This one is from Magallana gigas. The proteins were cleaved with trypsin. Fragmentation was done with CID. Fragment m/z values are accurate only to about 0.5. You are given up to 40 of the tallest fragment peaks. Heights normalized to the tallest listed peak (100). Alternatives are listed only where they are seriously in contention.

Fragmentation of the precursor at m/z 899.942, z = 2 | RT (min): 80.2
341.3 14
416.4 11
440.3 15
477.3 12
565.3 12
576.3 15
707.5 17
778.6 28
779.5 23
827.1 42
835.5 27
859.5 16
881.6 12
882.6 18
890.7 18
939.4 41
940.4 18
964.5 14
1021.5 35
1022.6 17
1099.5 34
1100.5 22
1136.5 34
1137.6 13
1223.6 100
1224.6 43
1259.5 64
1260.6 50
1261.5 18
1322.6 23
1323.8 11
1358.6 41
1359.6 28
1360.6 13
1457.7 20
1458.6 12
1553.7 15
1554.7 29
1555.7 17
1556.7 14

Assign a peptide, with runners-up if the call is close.
YLAEVSDGEQYQAVVK
Confidence: very strong

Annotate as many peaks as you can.
416.4 y4+ | 707.5 y6+ | 835.5 y7+ | 1021.5 y9+ | 1136.5 y10+ | 1223.6 y11+ | 1322.6 y12+ | 477.3 b4+ | 576.3 b5+ | 1553.7 b14+ | 964.5 y8+ or b9+ | 1022.6 y9+ isotope | 1137.6 y10+ isotope | 1224.6 y11+ isotope | 1323.8 y12+ isotope

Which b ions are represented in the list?
b4, b5 and b14.